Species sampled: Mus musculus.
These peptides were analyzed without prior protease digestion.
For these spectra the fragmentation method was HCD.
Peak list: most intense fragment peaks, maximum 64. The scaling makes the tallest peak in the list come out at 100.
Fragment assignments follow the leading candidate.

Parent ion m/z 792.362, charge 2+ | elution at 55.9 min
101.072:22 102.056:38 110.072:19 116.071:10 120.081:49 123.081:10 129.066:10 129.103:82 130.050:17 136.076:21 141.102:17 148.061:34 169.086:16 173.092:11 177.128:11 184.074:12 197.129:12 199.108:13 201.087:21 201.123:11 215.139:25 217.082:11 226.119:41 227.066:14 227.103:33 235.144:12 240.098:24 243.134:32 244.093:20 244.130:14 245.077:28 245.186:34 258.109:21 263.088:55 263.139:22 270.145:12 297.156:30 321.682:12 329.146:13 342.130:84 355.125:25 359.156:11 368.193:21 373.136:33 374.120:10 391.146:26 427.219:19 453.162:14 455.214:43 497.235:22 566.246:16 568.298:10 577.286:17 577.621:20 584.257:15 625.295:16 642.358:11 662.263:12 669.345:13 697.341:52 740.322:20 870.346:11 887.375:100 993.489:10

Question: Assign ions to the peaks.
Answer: y1 at 148.06, y2 at 263.09, y3 at 391.15, y6 at 662.26, y8 at 887.38, b2 at 243.13, b5 at 584.26, b6 at 697.34, b9 at 993.49, y1-18 at 130.05, y2-18 at 245.08, y3-18 at 373.14, y3-17 at 374.12, y8-17 at 870.35, b5-18 at 566.25, a2 at 215.14, a6 at 669.35, int(PQA) at 297.16, int(AEQ) at 329.15, int(PED) at 342.13, int(PQAA) at 368.19, int(PEDL) at 455.21, int(PQAAE) at 497.24, int(PQAAEQ) at 625.30, Q immonium at 101.07, E immonium at 102.06

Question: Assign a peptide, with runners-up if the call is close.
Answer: LEPEDLPQAAEQDE
Conf.: 0.99

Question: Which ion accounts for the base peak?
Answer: Assignment for m/z 887.375: y8, i.e. the last 8 residues (PQAAEQDE), charge 1+.

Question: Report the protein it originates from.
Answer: Somatostatin (Sst, P60041), residues 68 to 81.

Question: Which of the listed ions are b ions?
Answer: b2, b5, b6 and b9.

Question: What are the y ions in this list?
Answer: y1, y2, y3, y6 and y8.